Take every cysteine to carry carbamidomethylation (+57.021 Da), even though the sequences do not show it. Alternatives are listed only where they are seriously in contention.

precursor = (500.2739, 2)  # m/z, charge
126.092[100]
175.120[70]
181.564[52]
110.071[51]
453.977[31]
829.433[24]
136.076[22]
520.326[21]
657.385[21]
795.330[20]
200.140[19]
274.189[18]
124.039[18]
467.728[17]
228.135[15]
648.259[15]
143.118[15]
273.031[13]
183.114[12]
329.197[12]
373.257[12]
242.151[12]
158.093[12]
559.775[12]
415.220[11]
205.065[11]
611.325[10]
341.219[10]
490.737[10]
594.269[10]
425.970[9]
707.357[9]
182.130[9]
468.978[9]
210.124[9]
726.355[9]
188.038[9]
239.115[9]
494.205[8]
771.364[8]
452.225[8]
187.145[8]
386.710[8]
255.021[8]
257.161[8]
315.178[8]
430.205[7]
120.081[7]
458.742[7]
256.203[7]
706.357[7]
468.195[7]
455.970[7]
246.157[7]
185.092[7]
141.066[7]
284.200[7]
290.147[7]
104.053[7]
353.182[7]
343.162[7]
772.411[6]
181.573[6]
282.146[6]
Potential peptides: {"K[Acetyl]GDHFVVR": "fairly high", "[Acetyl]-KGDHFVVR": "very low"}
The doubt is over which residue is modified.
Calculated monoisotopic mass: 998.5298 Da | Error: +3.5 ppm | Matched intensity: 49% | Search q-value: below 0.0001 | Order not shown by the fragments: none
Annotation for the leading candidate: Imm-H (110.071), Imm-F (120.081), Imm-K(ac)-NH3 (126.092), a1 (143.118), y1-NH3 (158.093), y1 (175.120), a2 (200.140), b2-H2O (210.124), b2 (228.135), y2-NH3 (257.161), y2 (274.189), y5(2+) (329.197), b3 (343.162), y3 (373.257), y6(2+) (386.710), y7(2+) (415.220), y4 (520.326), y5 (657.385), b6 (726.355), y6 (772.411), y7 (829.433)

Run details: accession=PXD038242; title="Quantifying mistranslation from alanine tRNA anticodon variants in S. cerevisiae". Species: Saccharomyces cerevisiae. Recorded for this sample: material: cells; medium: medium lacking leucine and uracil. Protease for the digest: trypsin. Instrument = Orbitrap Eclipse; fragmentation = HCD.